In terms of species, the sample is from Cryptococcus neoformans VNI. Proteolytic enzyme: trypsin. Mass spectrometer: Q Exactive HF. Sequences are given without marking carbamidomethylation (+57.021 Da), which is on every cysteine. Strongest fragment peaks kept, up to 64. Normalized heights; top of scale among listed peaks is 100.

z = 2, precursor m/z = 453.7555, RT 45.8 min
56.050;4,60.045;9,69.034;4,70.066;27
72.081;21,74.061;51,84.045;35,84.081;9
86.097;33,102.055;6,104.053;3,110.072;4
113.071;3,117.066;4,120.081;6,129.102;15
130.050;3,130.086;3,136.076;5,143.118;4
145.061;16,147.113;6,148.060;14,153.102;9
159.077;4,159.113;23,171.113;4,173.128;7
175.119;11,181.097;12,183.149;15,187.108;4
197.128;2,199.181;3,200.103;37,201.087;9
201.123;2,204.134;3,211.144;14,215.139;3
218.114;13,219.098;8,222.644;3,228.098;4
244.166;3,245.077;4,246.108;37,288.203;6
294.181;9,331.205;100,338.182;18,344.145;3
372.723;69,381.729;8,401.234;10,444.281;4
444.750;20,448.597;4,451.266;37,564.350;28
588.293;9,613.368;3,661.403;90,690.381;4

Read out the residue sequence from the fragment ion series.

Converting the precursor at m/z 453.7555 (2+) to neutral mass gives 905.496 Da.

y series (read from the C-terminus; start 19.018, water plus a proton):
y1 175.119: +156.101 = R
y2 338.182: +163.063 = Y
y3 451.266: +113.084 = L/I
y4 564.350: +113.084 = L/I
y5 661.403: +97.053 = P
The whole peptide (MH+) lies 245.10 above the last y ion, matching a gap that may be M + N (this step gives no order)

b ladder (N-terminus first), start = proton (1.007):
b2 145.061: +144.054 = a gap that may be G + S (this step gives no order)
b3 246.108: +101.047 = T

So far the sequence reads [144.054]TPLLYR, with masses in place of the unread parts. Read L as L or I.

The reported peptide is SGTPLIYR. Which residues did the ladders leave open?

SG weighs 144.053, for the gap of 144.054.
The whole peptide comes to 905.497 Da, against 905.496 measured.

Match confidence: 99%
Labelled peaks: 331.205 (y5++) | 661.403 (y5) | 372.723 (y6-H2O++) | 74.061 (Imm-T) | 451.266 (y3) | 246.108 (b3) | 86.097 (Imm-L/I) | 564.350 (y4) | 70.066 (Imm-P) | 444.750 (precursor-H2O++) | 338.182 (y2) | 145.061 (b2) | 183.149 (internal PL-CO) | 211.144 (internal PL) | 218.114 (a3) | 175.119 (y1) | 401.234 (y7-H2O++) | 60.045 (a1) | 381.729 (y6++) | 136.076 (Imm-Y) | 159.077 (internal GT) | 228.098 (b3-H2O) | 117.066 (a2)